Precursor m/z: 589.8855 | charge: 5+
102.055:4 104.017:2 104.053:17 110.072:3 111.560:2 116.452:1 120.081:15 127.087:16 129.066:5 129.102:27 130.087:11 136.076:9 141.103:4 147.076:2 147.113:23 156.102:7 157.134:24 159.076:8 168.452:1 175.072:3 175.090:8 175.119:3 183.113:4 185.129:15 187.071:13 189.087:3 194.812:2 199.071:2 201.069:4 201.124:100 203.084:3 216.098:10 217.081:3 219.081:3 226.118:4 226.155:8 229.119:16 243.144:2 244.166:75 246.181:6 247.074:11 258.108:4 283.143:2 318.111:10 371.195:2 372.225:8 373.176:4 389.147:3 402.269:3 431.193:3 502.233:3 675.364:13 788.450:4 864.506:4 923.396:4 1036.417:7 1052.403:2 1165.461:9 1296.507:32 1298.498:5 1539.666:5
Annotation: imm. E = 102.055, imm. M = 104.053, imm. H = 110.072, imm. F = 120.081, y1-H2O = 129.102, y1-NH3 = 130.087, imm. Y = 136.076, y1 = 147.113, a2 = 157.134, b2 = 185.129, y2 = 246.181, int DAA = 258.108, int AMD = 318.111, int AMDA = 389.147, y4 = 402.269, b4 = 431.193, b5 = 502.233, y7 = 675.364, y8 = 788.450, b14-H2O = 1539.666
Call: LAMDAASSEFYNKEDGKYHLSGEGVVK
Probability correct: 0.90
Modifications: none
Calculated mass: 2944.3913 Da
Error: -0.1 ppm
Intensity explained: 33%
Bonds covered: 8 of 26
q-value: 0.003
From protein: Enolase (eno, P37869)
Location: 239-265
Taxon: Bacillus subtilis
Residues whose order the peaks leave open: L1-A2, M3-D4, A6-H19, S21-E23, G24-V25

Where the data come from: Species sampled: Bacillus subtilis subsp. subtilis str. 168. Experimental condition: strain: 168. The peptides result from digestion with trypsin. Measured on Q Exactive.